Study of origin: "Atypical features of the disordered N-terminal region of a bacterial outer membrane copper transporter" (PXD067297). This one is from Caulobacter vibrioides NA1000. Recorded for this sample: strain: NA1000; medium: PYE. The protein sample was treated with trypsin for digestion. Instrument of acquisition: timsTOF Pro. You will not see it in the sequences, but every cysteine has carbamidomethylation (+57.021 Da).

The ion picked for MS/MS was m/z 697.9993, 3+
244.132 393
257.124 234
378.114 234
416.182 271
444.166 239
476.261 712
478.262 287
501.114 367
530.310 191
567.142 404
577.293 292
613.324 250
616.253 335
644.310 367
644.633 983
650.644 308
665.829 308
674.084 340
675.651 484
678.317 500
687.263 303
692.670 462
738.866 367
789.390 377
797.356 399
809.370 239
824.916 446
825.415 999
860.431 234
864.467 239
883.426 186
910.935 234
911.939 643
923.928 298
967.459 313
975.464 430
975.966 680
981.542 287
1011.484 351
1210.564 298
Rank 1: AAEGDATQDQELLHHPGFR
Assignment confidence: strong, 90%
Modifications: none
Formula: C89H134N28O31
Monoisotopic mass: 2090.9770 Da
Mass error: -0.4 ppm
Bonds covered: 7 of 18
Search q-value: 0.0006
Protein match: Cell elongation specific D,D-transpeptidase (CCNA_01615, A0A0H3C8J0)
Location: 190-208
Species: Caulobacter vibrioides
Measured neutral mass: 2090.976 Da
Annotated peaks: {"y4": 476.26, "y17^2+ M+1": 975.97, "y14^2+": 824.92, "y17^2+": 975.46, "a3": 244.13, "y13^2+": 789.39, "y12^2+": 738.87, "b7": 616.25, "y17^3+": 650.64, "y11-H2O^2+": 665.83, "y5": 613.32, "b5": 444.17, "y16^2+": 910.94}